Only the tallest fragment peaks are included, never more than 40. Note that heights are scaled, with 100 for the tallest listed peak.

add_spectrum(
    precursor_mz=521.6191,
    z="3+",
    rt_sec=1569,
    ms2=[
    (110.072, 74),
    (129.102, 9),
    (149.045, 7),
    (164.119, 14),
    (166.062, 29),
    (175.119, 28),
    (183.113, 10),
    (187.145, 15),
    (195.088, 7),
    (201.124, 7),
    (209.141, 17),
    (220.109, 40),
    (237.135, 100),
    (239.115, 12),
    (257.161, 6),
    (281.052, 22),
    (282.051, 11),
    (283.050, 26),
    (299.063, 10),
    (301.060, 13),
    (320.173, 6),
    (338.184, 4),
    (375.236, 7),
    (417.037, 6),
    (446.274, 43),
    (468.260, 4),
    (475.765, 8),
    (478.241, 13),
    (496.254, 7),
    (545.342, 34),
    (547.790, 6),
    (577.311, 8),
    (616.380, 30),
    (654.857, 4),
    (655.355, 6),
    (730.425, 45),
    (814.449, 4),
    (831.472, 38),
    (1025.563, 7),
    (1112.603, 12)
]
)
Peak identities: 175.119 = y1 | 375.236 = y3 | 446.274 = y4 | 545.342 = y5 | 616.380 = y6 | 730.425 = y7 | 831.472 = y8 | 237.135 = b2 | 338.184 = b3 | 257.161 = y2-NH3 | 814.449 = y8-NH3 | 475.765 = y9-H2O++ | 547.790 = y11-H2O++ | 654.857 = y13-H2O++ | 655.355 = y13-NH3++ | 320.173 = b3-H2O | 577.311 = b6-H2O | 209.141 = a2 | 183.113 = internal-LS-H2O | 195.088 = internal-GH | 201.124 = internal-LS | 239.115 = internal-HT | 110.072 = imm(H)
Likeliest peptide: VHTLSGHTNAVATVR
Probability correct: 0.99
Modifications: none
Calculated monoisotopic mass: 1561.8325 Da
Error: +1.9 ppm
Matched intensity: 67%
Protein: Pleiotropic regulator 1 (PLRG1, O43660)
Taxon: Homo sapiens
Observed mass: 1561.835 Da
Order not fixed by the main ion series: V1-H2, L4-H7, T13-V14

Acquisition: The sample analysed here came from Homo sapiens. Fragmented using HCD.